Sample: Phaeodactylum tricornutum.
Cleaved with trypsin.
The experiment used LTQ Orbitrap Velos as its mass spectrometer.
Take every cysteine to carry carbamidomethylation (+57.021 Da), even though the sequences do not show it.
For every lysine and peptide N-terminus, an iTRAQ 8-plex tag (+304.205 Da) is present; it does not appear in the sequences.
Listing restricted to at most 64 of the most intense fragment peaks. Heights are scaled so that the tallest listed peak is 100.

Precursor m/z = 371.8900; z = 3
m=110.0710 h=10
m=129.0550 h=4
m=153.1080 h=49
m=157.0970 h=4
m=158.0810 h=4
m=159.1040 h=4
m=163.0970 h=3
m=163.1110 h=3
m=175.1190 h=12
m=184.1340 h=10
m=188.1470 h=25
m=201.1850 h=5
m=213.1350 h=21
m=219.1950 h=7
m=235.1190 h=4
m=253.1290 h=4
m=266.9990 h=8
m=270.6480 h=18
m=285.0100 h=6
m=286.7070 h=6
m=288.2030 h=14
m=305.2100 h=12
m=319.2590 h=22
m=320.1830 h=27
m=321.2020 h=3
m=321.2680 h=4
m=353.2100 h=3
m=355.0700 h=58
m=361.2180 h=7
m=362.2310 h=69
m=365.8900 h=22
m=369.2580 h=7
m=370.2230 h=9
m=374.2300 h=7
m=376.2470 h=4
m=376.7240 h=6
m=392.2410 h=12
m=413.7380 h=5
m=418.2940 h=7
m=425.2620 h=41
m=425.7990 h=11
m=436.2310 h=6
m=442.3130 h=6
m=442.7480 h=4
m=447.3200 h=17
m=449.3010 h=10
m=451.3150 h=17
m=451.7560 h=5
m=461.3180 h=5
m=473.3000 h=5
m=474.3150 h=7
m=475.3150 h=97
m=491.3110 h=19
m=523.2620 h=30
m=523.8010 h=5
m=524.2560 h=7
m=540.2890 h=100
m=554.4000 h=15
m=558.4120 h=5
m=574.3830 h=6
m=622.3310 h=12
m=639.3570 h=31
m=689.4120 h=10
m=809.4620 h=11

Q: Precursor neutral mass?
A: Evaluating 3 × (m/z − 1.00728) gives 1112.648 Da.

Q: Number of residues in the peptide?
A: Peptide length = 7 residues.

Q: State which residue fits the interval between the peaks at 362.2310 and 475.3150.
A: gap=113.0840; residue=leucine or isoleucine (L/I); residue mass=113.0841

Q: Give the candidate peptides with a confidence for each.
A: {"GLVDHLR": "probable, 90%"}

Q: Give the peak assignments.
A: 175.1190: y1, 288.2030: y2, 425.2620: y3, 213.1350: y3 2+, 540.2890: y4, 270.6480: y4 2+, 639.3570: y5, 320.1830: y5 2+, 376.7240: y6 2+, 362.2310: b1, 475.3150: b2, 574.3830: b3, 689.4120: b4, 413.7380: b5 2+, 523.2620: y4-NH3, 622.3310: y5-NH3, 447.3200: a2, 365.8900: p-H2O 3+, 110.0710: H immonium, 305.2100: intact tag